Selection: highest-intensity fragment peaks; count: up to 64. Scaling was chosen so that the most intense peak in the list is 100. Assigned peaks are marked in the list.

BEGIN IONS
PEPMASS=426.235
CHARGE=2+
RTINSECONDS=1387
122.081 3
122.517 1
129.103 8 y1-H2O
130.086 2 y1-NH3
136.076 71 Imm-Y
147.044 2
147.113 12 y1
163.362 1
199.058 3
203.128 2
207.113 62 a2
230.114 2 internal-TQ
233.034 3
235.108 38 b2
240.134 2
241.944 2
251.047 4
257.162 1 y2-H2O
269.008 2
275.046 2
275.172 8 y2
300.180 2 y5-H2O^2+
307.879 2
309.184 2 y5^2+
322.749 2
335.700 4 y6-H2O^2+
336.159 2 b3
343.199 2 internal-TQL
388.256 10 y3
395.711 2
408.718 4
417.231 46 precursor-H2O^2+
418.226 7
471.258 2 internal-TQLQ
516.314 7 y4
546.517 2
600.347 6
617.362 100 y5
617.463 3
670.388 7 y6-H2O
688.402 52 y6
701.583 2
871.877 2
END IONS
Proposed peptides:
1. YATQLQK [very strong]
Bond coverage: 6 of 6
Protein match: Signal transducer and activator of transcription 5A (STAT5A, P42229)
Residues: 90-96
Species: Homo sapiens
Order not shown by the fragments: none

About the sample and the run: Origin (species): Homo sapiens. Ions fragmented via HCD.